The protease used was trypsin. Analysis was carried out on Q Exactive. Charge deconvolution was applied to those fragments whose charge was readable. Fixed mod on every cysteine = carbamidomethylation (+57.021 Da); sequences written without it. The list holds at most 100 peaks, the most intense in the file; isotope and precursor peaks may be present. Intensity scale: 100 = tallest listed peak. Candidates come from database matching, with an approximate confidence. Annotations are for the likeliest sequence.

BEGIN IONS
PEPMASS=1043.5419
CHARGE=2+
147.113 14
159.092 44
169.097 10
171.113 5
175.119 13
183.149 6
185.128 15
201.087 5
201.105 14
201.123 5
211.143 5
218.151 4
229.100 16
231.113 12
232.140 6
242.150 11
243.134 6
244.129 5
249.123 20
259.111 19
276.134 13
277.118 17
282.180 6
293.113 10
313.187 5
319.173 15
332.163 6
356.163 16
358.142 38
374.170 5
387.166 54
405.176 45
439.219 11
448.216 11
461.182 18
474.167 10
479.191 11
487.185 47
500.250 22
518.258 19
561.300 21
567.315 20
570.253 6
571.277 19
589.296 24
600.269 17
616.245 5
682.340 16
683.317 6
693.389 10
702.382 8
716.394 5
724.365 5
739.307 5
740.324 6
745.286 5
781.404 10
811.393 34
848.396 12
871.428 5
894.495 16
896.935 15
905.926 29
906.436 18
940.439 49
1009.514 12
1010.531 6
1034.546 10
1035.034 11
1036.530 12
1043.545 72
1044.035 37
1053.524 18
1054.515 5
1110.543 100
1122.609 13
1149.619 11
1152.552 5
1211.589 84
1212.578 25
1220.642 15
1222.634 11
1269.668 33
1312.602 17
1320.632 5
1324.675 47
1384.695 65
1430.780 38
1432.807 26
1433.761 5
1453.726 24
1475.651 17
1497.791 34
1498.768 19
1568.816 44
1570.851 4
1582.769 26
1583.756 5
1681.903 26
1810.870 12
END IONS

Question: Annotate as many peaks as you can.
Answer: 147.113 y1, 249.123 a2, 259.111 b2-H2O, 277.118 b2, 313.187 int. QLA, 387.166 b3-H2O, 405.176 b3, 439.219 y3, 500.250 b4-H2O, 518.258 b4, 561.300 a5, 567.315 y4, 589.296 b5, 682.340 y5, 702.382 b6, 781.404 y6, 894.495 y7, 1009.514 y8, 1034.546 parent-H2O++, 1035.034 parent-NH3++, 1043.545 parent++, 1122.609 y9, 1269.668 y10, 1384.695 y11, 1497.791 y12, 1568.816 y13, 1681.903 y14

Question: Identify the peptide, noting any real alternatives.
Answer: EFQLAIDFLDLVDKYEK (confidence 99%)